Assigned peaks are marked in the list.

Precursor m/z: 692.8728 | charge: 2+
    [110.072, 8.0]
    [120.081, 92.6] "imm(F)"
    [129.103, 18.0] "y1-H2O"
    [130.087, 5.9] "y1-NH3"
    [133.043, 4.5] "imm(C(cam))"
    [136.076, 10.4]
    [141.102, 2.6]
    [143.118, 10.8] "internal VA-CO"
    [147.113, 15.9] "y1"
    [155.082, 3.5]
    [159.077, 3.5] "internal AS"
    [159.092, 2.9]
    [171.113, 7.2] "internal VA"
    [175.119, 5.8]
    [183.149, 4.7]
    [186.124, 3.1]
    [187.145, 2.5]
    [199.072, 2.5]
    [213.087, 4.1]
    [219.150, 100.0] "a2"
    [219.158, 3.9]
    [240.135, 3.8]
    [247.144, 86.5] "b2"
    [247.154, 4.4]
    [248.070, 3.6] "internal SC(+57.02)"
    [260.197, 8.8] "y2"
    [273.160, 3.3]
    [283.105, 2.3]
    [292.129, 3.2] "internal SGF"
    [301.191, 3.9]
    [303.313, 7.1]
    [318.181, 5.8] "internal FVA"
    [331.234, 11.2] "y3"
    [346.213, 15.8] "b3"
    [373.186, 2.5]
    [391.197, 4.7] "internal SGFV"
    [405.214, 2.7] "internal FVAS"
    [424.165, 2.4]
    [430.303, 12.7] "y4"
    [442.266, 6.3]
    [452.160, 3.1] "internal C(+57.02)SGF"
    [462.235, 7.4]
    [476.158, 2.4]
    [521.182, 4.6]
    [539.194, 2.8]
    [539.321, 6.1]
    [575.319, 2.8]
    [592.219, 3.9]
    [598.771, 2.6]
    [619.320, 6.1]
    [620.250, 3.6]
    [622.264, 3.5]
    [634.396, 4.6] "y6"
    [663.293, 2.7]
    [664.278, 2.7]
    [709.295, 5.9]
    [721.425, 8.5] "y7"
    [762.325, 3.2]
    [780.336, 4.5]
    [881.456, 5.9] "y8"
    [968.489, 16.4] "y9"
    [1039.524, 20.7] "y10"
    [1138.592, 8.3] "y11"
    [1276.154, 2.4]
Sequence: VFVASC(+57.02)SGFVAIK, 99%
Precursor error: +6.5 ppm
Share of listed intensity explained: 75%
Bond coverage: 10 of 12
From protein: SH3 domain-binding glutamic acid-rich-like protein 2 (Sh3bgrl2, Q8BG73)

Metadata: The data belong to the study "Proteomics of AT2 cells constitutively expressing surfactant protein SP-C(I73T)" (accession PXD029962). The sample was prepared from Mus musculus. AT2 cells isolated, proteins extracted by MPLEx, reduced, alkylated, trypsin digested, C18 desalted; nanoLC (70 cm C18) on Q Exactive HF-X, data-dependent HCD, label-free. Experimental condition: strain: C57BL/6J; material: isolated lung alveolar type 2 cells; genotype: wild type (WT/CreERT). Peptides were produced with trypsin as the protease. Fragmentation mode: HCD.